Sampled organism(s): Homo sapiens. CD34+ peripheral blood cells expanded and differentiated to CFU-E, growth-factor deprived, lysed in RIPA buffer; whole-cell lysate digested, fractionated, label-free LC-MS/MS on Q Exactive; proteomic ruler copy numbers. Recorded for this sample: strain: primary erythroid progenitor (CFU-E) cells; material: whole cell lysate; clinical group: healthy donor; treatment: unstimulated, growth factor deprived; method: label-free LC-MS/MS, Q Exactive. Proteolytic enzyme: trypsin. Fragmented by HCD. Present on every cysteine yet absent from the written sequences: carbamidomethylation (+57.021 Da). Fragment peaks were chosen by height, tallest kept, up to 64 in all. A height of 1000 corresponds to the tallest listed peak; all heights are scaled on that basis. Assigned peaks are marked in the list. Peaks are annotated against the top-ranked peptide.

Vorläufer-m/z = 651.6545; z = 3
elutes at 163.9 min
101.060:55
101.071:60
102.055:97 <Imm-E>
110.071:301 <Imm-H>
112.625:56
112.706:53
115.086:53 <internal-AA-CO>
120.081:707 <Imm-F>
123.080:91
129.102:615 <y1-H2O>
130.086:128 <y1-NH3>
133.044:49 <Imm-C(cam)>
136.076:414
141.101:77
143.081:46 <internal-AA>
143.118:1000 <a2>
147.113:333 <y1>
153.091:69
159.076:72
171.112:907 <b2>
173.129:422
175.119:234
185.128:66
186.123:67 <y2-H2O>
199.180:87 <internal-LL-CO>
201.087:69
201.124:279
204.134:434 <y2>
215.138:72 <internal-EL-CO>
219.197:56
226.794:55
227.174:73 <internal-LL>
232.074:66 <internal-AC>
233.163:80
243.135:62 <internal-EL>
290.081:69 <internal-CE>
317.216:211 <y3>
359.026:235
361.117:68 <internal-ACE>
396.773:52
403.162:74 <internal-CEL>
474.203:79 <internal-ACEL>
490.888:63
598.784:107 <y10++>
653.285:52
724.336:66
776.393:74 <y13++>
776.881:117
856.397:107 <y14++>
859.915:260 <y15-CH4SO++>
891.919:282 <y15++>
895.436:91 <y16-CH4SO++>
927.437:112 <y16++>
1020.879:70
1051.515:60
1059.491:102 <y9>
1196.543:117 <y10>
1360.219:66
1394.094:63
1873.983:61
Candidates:
1. VAACELLHSMVM(ox)FMLGK (confidence 50%)
2. VAACELLHSM(ox)VMFMLGK (confidence 35%)
3. VAACELLHSMVMFM(ox)LGK (confidence 15%)
Protein: DNA-dependent protein kinase catalytic subunit (PRKDC, P78527); Position in protein: 928-944; Protein's organism: Homo sapiens; Measured neutral mass: 1951.942 Da